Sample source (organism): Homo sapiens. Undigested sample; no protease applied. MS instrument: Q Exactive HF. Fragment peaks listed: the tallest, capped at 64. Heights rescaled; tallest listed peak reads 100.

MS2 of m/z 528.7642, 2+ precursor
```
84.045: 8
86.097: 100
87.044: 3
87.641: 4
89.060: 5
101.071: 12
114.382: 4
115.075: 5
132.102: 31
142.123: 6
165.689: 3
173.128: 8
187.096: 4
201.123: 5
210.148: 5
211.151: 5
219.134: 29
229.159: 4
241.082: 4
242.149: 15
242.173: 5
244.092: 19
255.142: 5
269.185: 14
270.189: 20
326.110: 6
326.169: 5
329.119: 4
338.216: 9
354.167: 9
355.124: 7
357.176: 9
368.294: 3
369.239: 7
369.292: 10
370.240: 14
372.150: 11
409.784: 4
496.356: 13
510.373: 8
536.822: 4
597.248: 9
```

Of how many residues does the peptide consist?
9 residues in total.

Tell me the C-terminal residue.
Leucine or isoleucine, written L/I.

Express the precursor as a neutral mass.
A neutral mass of 1055.514 Da follows from (m/z − 1.00728) × 2.

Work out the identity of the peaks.
132.10 → y1 +L
219.13 → y2 +S
241.08 → b2 +(pyro)-QE
354.17 → b3 +I
597.25 → b5 +QD
201.12 → y2-H2O
84.05 → a1
326.17 → a3
242.15 → IQ internal
244.09 → QD internal
357.18 → IQD internal
372.15 → QDQ internal
86.10 → immonium L/I
101.07 → immonium Q

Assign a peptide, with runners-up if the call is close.
(pyro)-QEIQDQLSL
Assignment confidence: 0.99

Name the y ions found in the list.
y1 and y2.